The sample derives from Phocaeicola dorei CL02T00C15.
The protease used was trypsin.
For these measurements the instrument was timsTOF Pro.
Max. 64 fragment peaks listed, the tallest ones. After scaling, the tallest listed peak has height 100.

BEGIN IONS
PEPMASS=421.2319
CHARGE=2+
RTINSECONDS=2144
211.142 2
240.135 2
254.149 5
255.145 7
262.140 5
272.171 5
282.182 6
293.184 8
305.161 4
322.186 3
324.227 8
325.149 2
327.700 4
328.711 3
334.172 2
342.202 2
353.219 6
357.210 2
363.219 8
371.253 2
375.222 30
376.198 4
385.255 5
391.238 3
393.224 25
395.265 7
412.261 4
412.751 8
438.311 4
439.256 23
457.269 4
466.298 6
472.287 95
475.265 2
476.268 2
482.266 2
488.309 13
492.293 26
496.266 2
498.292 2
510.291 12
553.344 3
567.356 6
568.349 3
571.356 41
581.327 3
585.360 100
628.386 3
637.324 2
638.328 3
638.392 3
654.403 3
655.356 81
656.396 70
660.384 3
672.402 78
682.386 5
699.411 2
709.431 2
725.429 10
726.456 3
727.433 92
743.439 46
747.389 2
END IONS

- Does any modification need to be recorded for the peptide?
  The answer is no.

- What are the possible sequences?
    SVYVAFR	0.95

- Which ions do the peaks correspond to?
  322.186 → y2
393.224 → y3
492.293 → y4
655.356 → y5
305.161 → y2-NH3
376.198 → y3-NH3
475.265 → y4-NH3
638.328 → y5-NH3
Likely co-fragmented peptide: IAAPLLDK (2+, m/z 420.76): y2 262.140, b4 353.219, y3 375.222, y4 488.309, y5 585.360, y6 656.396, y7 727.433